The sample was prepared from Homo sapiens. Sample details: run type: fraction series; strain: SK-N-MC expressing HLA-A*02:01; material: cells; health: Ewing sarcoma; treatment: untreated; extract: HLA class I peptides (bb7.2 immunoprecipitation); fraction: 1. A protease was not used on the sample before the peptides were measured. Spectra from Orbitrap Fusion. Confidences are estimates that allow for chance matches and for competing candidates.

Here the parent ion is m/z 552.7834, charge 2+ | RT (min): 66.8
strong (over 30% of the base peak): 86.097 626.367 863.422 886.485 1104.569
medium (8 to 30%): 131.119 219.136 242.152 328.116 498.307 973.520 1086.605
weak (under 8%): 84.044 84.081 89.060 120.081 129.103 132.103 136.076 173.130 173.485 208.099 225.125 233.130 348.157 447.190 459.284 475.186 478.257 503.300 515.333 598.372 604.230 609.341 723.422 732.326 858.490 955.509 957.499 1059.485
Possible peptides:
1. MDLDEQLKI - 35%
2. LQPDDFEKL - 20%
3. PDDFEKLLAG - 5%
More than one peptide fits the precursor and some of the fragments.
Observed mass: 1103.552 Da
Annotation (best match):
mz,ion
84.044,imm(E-H2O)
84.081,imm(K-NH3)
86.097,imm(L/I)
132.103,y1+
447.190,a4+
475.186,b4+
478.257,y8-H2O++
604.230,b5+
858.490,y7+
955.509,y8-H2O+
973.520,y8+
1104.569,p+